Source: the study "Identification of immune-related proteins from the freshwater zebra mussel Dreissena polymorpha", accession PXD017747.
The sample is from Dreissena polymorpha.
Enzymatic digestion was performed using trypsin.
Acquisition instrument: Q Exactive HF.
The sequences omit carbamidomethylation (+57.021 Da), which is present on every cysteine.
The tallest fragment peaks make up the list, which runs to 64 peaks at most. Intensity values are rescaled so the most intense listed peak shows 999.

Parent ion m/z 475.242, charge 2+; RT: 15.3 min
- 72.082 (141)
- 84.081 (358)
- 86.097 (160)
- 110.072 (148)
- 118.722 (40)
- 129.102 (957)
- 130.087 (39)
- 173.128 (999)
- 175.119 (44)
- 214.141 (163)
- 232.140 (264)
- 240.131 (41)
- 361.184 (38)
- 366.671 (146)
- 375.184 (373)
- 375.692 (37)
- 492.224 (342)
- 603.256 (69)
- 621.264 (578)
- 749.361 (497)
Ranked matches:
  SIKEMEGR, 0.99
Elemental formula: C38H68N12O14S | Explained intensity: 71% | Backbone bonds with an ion: 6 of 7 | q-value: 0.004 | Measured neutral mass: 948.469 Da
Annotated peaks:
mz,ion
173.13,a2
621.26,y5
749.36,y6
375.18,y6 2+
84.08,immonium K-NH3
492.22,y4
232.14,y2
86.10,immonium L/I
366.67,y6-NH3 2+
603.26,y5-H2O
175.12,y1
361.18,y3